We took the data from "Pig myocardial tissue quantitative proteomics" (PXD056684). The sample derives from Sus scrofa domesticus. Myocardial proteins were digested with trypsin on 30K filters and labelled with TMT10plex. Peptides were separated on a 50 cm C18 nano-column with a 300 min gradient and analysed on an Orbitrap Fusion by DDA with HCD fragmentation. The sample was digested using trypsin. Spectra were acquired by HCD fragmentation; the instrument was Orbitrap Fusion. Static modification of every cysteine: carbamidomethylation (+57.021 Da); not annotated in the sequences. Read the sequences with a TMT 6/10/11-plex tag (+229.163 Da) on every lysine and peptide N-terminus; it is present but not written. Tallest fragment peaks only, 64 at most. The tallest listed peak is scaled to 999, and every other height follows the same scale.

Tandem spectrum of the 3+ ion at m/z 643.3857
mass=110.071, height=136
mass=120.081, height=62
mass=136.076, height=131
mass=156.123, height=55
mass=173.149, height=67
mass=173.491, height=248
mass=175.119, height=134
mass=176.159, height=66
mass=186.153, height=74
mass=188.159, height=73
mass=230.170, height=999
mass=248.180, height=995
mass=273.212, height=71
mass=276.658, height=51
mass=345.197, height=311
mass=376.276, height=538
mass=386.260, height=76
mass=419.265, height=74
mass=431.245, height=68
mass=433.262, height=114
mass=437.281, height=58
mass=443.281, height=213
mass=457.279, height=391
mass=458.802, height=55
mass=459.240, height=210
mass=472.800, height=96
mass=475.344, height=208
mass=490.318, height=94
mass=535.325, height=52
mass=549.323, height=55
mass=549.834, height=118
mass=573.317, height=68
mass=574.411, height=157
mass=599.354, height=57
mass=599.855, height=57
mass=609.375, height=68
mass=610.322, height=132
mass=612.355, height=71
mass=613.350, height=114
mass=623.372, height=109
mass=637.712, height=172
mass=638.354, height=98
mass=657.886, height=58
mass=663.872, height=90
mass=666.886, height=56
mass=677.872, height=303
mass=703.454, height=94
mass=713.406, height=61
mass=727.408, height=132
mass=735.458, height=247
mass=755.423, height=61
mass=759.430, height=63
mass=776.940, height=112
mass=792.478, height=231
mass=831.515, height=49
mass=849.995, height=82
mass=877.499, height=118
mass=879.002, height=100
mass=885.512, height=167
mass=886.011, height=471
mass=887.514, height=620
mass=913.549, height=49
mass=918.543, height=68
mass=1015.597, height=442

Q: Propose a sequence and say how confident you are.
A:
* DNPKPSQEVVK, confident

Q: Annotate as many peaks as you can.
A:
cleaved tag: 230.170
b1: 345.197
y1: 376.276
a2: 431.245
b4 2+: 457.279
b2: 459.240
y2: 475.344
b6 2+: 549.323
y3: 574.411
b7 2+: 613.350
precursor-NH3 3+: 637.712
b8 2+: 677.872
y4: 703.454
b9 2+: 727.408
y9 2+: 735.458
b10 2+: 776.940
y10 2+: 792.478
y5: 831.515
b4: 913.549
y6: 918.543
y7: 1015.597

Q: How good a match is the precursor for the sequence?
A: The theoretical value, m/z 643.3855, yields a relative error of +0.3 ppm.

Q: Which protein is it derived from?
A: [histone H3]-lysine(4) N-trimethyltransferase (A0A8D0IWG3), residues 342 to 352; the same sequence is also encoded elsewhere (other genes: 12).